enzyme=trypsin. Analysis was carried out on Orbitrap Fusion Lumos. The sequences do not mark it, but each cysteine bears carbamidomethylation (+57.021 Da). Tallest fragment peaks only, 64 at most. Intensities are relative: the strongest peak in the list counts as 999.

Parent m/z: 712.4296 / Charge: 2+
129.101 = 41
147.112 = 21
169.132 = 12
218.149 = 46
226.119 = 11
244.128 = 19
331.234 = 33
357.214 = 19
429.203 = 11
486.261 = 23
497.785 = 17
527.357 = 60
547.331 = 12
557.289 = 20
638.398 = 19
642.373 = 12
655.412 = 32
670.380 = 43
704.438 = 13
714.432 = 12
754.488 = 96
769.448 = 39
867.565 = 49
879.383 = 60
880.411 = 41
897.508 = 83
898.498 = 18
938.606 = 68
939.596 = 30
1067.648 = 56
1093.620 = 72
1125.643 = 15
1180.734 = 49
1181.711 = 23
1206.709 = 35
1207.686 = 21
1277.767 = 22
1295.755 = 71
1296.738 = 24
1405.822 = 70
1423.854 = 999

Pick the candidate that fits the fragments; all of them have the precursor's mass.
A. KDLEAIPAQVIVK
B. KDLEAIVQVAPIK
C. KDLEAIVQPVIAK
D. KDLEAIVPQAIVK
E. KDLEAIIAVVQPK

C, KDLEAIVQPVIAK. Matched b and y ion counts: 13 for A, 17 for B, 22 for C, 16 for D and 13 for E.

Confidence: confident, 99%
Interpreted peaks: 1423.854 -> p, 754.488 -> y7, 897.508 -> b8, 1093.620 -> b10, 1295.755 -> y12, 938.606 -> y9, 527.357 -> y5, 1067.648 -> y10, 867.565 -> y8, 1180.734 -> y11, 218.149 -> y2, 670.380 -> b6, 129.101 -> y1-H2O, 769.448 -> b7, 1206.709 -> b11, 331.234 -> y3, 655.412 -> y6, 486.261 -> b4, 1277.767 -> b12, 147.112 -> y1, 557.289 -> b5, 638.398 -> y6-NH3, 244.128 -> b2, 357.214 -> b3, 497.785 -> b9 2+, 226.119 -> b2-H2O